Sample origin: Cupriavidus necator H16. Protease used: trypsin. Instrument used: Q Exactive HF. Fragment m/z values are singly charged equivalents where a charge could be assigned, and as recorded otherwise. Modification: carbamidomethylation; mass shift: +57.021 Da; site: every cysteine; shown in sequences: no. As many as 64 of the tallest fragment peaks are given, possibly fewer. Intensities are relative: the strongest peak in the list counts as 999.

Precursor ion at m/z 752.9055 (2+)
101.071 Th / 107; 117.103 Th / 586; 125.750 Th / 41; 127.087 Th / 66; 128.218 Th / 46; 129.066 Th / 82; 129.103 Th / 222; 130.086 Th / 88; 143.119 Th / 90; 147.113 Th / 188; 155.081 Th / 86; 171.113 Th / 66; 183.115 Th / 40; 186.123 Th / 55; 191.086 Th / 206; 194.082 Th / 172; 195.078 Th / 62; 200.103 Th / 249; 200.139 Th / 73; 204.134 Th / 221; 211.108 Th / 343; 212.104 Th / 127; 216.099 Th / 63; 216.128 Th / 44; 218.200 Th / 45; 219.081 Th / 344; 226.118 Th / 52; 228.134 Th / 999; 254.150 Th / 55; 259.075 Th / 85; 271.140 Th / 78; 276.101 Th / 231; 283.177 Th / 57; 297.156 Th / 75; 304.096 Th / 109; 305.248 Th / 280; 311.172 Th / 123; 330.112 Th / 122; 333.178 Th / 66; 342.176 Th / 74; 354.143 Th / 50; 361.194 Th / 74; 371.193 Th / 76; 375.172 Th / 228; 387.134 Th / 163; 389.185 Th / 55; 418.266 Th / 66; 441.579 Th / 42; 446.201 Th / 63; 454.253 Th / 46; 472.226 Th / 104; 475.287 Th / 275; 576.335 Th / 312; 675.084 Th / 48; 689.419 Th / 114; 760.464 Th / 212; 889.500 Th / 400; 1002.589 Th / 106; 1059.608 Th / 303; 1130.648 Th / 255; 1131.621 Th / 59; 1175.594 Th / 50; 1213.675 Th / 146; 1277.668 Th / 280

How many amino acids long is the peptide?
It has 15 residues.

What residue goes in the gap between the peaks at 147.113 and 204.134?
With a residue mass of 57.021, glycine (G) matches the gap of 57.021.

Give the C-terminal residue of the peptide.
Lysine, written K.

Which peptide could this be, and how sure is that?
VQM(ox)AGIEALTGLTGK, probability 0.99

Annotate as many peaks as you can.
Q immonium (101.071) | int AG (129.066) | y1-H2O (129.103) | y1-NH3 (130.086) | int GI-CO (143.119) | y1 (147.113) | int GI (171.113) | y2-H2O (186.123) | int M(ox)A-CO (191.086) | a2 (200.139) | y2 (204.134) | b2-NH3 (211.108) | int M(ox)A (219.081) | b2 (228.134) | int QM(ox) (276.101) | b3-CH4SO (311.172) | int AGIE (371.193) | b3 (375.172) | int M(ox)AGI (389.185) | y4 (418.266) | y5 (475.287) | y6 (576.335) | y7 (689.419) | y8 (760.464) | y9 (889.500) | y10 (1002.589) | y11 (1059.608) | y12 (1130.648) | y13-CH4SO (1213.675) | y13 (1277.668)